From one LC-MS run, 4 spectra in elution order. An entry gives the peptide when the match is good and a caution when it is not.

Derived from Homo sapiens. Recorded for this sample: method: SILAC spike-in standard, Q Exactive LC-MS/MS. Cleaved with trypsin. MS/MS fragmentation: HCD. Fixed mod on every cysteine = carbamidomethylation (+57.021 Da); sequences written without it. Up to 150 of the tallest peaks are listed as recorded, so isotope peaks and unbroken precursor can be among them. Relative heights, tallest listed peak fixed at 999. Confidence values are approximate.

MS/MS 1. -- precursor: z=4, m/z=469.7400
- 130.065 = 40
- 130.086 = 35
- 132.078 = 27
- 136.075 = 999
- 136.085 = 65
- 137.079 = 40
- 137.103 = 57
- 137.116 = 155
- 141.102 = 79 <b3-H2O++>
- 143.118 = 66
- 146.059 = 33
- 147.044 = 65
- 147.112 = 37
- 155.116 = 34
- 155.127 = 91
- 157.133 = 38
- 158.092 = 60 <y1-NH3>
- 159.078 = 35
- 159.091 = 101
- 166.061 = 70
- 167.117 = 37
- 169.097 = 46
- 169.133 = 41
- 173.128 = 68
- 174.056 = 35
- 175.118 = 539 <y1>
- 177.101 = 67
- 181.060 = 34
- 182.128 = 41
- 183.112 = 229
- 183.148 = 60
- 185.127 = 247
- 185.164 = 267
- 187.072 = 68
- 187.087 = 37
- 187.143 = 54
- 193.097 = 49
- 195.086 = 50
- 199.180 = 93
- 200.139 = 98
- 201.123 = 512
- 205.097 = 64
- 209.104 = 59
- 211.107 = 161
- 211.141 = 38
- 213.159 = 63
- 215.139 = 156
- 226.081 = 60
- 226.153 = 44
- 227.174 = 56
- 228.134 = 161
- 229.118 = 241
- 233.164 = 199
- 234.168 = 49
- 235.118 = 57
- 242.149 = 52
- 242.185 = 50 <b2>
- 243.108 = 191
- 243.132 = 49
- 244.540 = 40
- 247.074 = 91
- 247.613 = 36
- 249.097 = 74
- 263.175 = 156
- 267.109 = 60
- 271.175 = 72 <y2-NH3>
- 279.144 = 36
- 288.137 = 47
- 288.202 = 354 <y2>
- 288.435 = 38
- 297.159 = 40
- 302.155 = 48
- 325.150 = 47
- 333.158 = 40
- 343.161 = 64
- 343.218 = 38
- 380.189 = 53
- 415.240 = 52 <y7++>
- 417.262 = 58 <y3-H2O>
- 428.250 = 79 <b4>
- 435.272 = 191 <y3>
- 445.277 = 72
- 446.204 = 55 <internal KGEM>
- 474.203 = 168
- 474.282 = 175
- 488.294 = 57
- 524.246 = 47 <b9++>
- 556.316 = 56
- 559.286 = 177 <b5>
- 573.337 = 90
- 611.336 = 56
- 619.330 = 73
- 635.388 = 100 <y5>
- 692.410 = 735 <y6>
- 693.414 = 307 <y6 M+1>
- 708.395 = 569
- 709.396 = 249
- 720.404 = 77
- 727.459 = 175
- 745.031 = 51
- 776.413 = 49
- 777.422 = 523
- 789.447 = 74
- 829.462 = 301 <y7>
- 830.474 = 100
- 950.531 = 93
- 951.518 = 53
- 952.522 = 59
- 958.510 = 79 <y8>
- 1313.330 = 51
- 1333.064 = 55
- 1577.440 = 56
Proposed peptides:
1. LKGEMMDLQ[Deamidated]HGSLFLR (0.99)
PTMs: deamidation on Q9
Monoisotopic mass: 1874.9383 Da
Matched intensity: 26%

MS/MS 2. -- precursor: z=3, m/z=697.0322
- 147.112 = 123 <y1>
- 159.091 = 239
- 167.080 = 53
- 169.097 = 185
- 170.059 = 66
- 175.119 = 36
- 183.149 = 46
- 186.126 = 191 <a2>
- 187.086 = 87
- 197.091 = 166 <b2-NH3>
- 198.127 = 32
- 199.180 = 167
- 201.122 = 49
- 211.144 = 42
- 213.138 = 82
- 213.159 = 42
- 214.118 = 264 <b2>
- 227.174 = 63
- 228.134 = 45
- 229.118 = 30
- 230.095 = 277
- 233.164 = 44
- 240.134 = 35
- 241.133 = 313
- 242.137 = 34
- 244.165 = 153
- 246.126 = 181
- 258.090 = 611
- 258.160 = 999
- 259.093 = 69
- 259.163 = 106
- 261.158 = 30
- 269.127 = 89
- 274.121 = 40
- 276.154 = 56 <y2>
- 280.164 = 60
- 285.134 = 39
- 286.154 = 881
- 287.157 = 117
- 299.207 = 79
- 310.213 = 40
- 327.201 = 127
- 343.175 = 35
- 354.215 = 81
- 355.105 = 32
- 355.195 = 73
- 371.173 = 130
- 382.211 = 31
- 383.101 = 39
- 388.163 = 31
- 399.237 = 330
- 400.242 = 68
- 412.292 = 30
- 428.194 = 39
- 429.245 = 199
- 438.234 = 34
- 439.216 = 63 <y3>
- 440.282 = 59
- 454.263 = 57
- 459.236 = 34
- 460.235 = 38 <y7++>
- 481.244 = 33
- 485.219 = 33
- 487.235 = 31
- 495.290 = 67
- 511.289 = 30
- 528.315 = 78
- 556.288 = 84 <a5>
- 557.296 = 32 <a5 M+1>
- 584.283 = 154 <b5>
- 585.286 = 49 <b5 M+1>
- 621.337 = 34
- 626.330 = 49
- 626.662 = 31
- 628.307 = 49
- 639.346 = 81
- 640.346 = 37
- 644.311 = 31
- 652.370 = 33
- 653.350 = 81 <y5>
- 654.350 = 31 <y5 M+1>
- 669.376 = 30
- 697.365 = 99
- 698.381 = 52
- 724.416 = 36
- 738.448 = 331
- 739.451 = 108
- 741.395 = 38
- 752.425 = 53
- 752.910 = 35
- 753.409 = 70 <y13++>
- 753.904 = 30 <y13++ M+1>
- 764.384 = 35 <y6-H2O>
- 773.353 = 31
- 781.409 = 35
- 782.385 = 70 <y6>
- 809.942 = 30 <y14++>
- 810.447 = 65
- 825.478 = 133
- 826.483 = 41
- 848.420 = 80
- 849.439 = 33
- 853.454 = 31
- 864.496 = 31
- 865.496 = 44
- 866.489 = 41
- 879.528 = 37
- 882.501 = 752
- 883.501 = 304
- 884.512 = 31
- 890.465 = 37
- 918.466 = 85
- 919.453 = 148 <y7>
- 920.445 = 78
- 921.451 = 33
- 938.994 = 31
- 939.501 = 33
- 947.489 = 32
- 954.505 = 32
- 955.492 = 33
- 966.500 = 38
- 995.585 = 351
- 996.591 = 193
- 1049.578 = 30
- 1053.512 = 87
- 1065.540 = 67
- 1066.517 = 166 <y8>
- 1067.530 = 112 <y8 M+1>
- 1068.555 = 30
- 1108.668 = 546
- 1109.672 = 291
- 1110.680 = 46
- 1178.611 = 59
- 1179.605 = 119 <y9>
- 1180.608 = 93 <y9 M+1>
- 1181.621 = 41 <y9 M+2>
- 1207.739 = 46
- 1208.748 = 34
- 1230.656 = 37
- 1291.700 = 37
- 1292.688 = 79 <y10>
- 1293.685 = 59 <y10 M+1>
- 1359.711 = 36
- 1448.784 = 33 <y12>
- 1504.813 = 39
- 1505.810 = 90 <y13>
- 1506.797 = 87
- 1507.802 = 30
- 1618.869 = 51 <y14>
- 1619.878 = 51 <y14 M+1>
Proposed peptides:
1. VNPCIGGVILFHETLYQ[Deamidated]K (0.99)
PTMs: deamidation on Q17
Monoisotopic mass: 2088.0714 Da
Matched intensity: 17%

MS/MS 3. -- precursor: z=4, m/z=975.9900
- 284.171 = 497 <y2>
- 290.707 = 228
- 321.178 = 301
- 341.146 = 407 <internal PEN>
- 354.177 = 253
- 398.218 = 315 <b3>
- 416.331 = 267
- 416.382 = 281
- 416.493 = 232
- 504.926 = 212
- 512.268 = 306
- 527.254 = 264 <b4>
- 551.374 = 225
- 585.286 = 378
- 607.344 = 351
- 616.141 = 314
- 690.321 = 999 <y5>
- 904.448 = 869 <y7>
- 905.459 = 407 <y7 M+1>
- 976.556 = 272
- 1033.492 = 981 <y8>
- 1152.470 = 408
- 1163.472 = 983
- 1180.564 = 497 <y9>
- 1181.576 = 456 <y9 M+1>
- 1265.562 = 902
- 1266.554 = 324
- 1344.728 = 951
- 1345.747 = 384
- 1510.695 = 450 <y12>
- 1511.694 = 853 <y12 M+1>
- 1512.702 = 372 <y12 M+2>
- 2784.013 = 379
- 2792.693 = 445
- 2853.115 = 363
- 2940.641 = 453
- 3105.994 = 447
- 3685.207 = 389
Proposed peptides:
1. FLHENQLTHTDLKPENILFVNSEFETLYNEHK as its M+1 isotope (0.85)
PTMs: none
Monoisotopic mass: 3898.9166 Da
Matched intensity: 42%

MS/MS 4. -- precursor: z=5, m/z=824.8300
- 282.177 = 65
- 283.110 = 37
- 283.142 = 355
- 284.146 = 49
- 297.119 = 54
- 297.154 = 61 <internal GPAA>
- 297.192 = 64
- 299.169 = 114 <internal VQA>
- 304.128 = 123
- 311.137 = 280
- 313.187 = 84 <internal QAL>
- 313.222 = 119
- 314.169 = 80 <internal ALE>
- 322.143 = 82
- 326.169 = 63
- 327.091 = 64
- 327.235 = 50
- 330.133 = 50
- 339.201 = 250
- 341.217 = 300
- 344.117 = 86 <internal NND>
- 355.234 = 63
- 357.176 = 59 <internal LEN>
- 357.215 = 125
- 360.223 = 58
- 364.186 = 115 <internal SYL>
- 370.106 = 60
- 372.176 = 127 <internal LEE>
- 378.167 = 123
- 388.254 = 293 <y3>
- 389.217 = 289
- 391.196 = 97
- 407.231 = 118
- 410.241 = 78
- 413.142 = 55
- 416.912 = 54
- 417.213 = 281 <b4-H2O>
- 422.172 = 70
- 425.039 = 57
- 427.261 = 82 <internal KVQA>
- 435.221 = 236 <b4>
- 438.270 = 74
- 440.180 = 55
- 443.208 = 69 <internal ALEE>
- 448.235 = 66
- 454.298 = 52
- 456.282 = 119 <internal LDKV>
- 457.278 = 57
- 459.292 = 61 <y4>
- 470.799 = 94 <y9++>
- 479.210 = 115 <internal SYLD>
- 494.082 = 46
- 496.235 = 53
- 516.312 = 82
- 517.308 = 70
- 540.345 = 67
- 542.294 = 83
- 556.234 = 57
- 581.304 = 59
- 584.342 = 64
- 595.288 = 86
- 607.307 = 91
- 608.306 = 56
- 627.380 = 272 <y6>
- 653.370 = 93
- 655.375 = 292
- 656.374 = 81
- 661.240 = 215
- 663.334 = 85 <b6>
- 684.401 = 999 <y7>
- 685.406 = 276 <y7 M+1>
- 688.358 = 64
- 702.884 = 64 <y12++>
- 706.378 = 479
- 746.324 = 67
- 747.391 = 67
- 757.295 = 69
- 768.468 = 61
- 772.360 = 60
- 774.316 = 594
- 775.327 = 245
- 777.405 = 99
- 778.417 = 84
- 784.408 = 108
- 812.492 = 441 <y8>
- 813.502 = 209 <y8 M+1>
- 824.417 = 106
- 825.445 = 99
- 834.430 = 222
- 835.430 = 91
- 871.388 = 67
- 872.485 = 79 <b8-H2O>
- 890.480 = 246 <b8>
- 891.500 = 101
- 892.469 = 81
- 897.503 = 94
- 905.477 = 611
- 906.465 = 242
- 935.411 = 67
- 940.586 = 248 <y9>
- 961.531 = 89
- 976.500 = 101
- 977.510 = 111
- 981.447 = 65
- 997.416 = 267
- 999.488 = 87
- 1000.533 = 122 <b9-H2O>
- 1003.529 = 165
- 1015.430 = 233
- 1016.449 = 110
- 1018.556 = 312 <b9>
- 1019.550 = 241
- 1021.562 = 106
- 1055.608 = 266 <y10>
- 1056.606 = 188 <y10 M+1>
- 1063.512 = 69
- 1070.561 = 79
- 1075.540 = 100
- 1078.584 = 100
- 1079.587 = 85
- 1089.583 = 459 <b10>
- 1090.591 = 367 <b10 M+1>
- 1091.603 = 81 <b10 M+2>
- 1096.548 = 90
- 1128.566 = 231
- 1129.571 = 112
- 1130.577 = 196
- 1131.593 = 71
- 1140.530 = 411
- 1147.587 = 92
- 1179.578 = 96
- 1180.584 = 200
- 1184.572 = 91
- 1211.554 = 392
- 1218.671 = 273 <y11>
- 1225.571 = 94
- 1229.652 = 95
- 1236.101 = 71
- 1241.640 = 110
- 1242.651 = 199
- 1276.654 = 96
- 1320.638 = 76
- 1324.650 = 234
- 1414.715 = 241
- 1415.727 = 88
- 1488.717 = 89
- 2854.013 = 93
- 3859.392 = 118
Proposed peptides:
1. LASYLDKVQALEEANNDLENKIQDWYDKKGPAAIQK as its M+1 isotope (0.60)
2. LASYLDKVQALEEANN[Deamidated]DLENKIQDWYDKKGPAAIQK (0.10)
3. LASYLDKVQALEEAN[Deamidated]NDLENKIQDWYDKKGPAAIQK (0.10)
4. LASYLDKVQALEEANNDLEN[Deamidated]KIQDWYDKKGPAAIQK (0.10)
Probable second peptide in the scan: YDNMHIPGSPLQFYVDYVNCGHVTAYGPGLTHGVVNK [z=5] - y3 at 360.223; y5 at 516.312; y6 at 653.370; b5 at 661.240; b6 at 774.316; b9 at 1015.430